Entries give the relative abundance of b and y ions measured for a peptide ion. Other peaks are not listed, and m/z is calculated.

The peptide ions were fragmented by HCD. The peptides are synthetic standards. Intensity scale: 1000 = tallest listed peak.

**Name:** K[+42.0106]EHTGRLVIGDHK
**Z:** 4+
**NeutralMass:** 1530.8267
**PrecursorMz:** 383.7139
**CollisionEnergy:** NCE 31
Peak mz I ion
1 963.537 50 b8
2 864.469 120 b7
3 751.385 60 b6
4 681.368 80 y12(2+)
5 624.838 110 b11(2+)
6 616.847 70 y11(2+)
7 569.304 170 y5
8 567.325 60 b10(2+)
9 548.317 240 y10(2+)
10 538.814 20 b9(2+)
11 497.793 110 y9(2+)
12 482.272 670 b8(2+)
13 469.283 40 y8(2+)
14 462.581 80 b12(3+)
15 456.220 740 y4
16 454.581 40 y12(3+)
17 437.214 150 b3
18 432.738 970 b7(2+)
19 411.567 70 y11(3+)
20 399.199 80 y3
21 376.196 1000 b6(2+)
22 321.851 70 b8(3+)
23 300.155 110 b2
24 298.145 10 b5(2+)
25 288.828 70 b7(3+)
26 284.172 920 y2
27 261.157 10 y7(3+)
28 251.133 10 b6(3+)
29 228.614 50 y4(2+)
30 219.111 90 b3(2+)
31 200.103 30 y3(2+)
32 147.113 320 y1
33 142.589 100 y2(2+)
END

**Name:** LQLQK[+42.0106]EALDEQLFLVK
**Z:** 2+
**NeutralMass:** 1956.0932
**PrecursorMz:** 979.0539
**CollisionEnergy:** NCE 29
Peak mz I ion
1 1474.815 300 y12
2 1304.710 490 y11
3 1175.667 460 y10
4 1104.630 120 y9
5 991.546 420 y8
6 653.398 100 b5
7 619.418 110 y5
8 506.334 370 y4
9 359.265 370 y3
10 355.234 290 b3
11 246.181 170 y2
12 242.150 1000 b2
13 147.113 160 y1
END

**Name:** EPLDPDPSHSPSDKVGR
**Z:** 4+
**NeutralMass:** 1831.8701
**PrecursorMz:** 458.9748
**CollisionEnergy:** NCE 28
Peak mz I ion
1 845.448 70 y8
2 758.416 140 y7
3 747.353 20 y14(2+)
4 689.839 170 y13(2+)
5 661.363 30 y6
6 641.313 170 y12(2+)
7 583.799 910 y11(2+)
8 574.331 30 y5
9 536.266 20 y15(3+)
10 535.273 120 y10(2+)
11 498.571 190 y14(3+)
12 491.757 100 y9(2+)
13 460.229 1000 y13(3+)
14 459.304 60 y4
15 427.878 60 y12(3+)
16 423.227 90 y8(2+)
17 389.535 360 y11(3+)
18 379.711 100 y7(2+)
19 331.209 60 y3
20 328.174 20 y9(3+)
21 232.140 30 y2
22 230.156 30 y4(2+)
END

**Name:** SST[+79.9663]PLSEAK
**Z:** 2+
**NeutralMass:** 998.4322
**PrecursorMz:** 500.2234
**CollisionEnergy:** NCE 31
Peak mz I ion
1 912.407 10 y8
2 825.375 30 y7
3 644.361 1000 y6
4 547.309 190 y5
5 434.225 270 y4
6 356.085 100 b3
7 347.193 40 y3
8 322.684 310 y6(2+)
9 218.150 200 y2
10 175.071 140 b2
11 147.113 90 y1
END

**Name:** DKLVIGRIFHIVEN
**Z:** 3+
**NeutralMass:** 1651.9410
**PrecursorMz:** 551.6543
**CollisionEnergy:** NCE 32
Peak mz I ion
1 1179.700 30 b10
2 1042.641 30 b9
3 760.951 50 b13(2+)
4 705.417 140 y12(2+)
5 696.430 150 b12(2+)
6 648.875 110 y11(2+)
7 646.896 350 b11(2+)
8 611.315 30 y5
9 599.341 50 y10(2+)
10 590.353 1000 b10(2+)
11 569.366 20 b5
12 542.799 10 y9(2+)
13 521.824 20 b9(2+)
14 474.256 10 y4
15 456.282 50 b4
16 361.172 60 y3
17 357.213 120 b3
18 262.103 140 y2
19 244.129 170 b2
20 133.061 320 y1
END

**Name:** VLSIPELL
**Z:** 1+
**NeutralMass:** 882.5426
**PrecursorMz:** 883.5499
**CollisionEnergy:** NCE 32
Peak mz I ion
1 639.371 30 b6
2 584.365 50 y5
3 471.281 1000 y4
4 413.276 30 b4
5 374.229 40 y3
6 300.192 300 b3
7 245.186 160 y2
8 213.160 220 b2
END

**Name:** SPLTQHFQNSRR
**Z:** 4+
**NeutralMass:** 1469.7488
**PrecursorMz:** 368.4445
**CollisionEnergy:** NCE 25
Peak mz I ion
1 648.826 10 b11(2+)
2 643.839 230 y10(2+)
3 587.297 1000 y9(2+)
4 570.775 10 b10(2+)
5 536.773 470 y8(2+)
6 472.744 690 y7(2+)
7 461.913 520 y11(3+)
8 432.886 20 b11(3+)
9 429.562 900 y10(3+)
10 404.215 660 y6(2+)
11 391.867 600 y9(3+)
12 358.185 40 y8(3+)
13 330.680 120 y5(2+)
14 315.499 130 y7(3+)
15 298.176 20 b3
16 266.651 20 y4(2+)
17 185.092 120 b2
18 175.119 150 y1
END

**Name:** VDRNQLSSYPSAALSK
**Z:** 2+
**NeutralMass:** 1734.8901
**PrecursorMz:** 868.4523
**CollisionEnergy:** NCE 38
Peak mz I ion
1 1502.760 50 b14
2 1389.676 250 b13
3 1318.639 140 b12
4 1247.601 90 b11
5 1123.599 20 y11
6 1063.517 910 b9
7 900.453 480 b8
8 836.451 30 y8
9 813.421 130 b7
10 795.400 40 b15(2+)
11 726.389 190 b6
12 695.341 20 b13(2+)
13 673.388 170 y7
14 659.823 20 b12(2+)
15 624.304 30 b11(2+)
16 613.305 140 b5
17 580.788 30 b10(2+)
18 576.335 40 y6
19 532.262 60 b9(2+)
20 489.303 80 y5
21 485.247 90 b4
22 462.245 20 y9(2+)
23 450.730 50 b8(2+)
24 418.266 210 y4
25 371.204 110 b3
26 347.229 280 y3
27 234.145 1000 y2
28 215.103 30 b2
29 147.113 400 y1
END